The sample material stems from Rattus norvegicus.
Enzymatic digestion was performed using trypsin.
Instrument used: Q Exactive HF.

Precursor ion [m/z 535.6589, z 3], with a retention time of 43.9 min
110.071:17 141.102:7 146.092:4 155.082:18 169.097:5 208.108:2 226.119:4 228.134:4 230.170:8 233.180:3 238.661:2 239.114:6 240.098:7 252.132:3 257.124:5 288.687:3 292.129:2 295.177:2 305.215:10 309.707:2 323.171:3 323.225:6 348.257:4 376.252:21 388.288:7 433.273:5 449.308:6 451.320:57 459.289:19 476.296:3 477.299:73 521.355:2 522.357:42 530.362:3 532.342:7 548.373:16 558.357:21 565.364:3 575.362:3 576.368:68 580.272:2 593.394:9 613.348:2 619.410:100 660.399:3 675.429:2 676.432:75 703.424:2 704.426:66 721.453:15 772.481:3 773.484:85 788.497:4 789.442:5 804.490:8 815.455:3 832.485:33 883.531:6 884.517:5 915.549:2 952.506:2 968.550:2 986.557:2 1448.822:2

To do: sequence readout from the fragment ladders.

At charge 3+, a precursor m/z of 535.6589 gives a neutral mass of 1603.955 Da.

y series, C-terminal residue first, counted from water plus a proton (19.018):
y1 451.320: +432.302 = K(+304.21)
y2 522.357: +71.037 = A
y3 619.410: +97.053 = P
y4 676.432: +57.022 = G
y5 773.484: +97.052 = P
Taking the last y ion from MH+ leaves 831.48 = a gap (residues unknown)

Take a proton (1.007) as the start and read the b series from the N-terminus:
b1 376.252: +375.245 = A with the terminal +304.21
b2 477.299: +101.047 = T
b3 576.368: +99.069 = V
b4 704.426: +128.058 = Q
b5 832.485: +128.059 = Q
b7 986.557: +154.072 = a gap consistent with G + P
Step from the final b ion to the whole peptide (MH+ - H2O): 600.39 = a gap (residues unknown)

The matching peptide is (+304.21)-ATVQQPGPAK(+304.21); 1603.954 Da is its calculated mass.

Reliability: very strong
Ion assignments: y3 (619.410), y5 (773.484), y4 (676.432), b2 (477.299), b3 (576.368), b4 (704.426), y1 (451.320), y2 (522.357), b5 (832.485), b3-H2O (558.357), b1 (376.252), b2-H2O (459.289), internal PG (155.082), a3 (548.373), intact tag (305.215), a5 (804.490), internal PA-CO (141.102), a2 (449.308), internal QQ (257.124), internal PA (169.097), y6-NH3 (884.517), internal VQ (228.134), internal QP (226.119), a1 (348.257), internal PGP (252.132), internal PGPA (323.171), b5-NH3 (815.455), b7 (986.557), b7-H2O (968.550)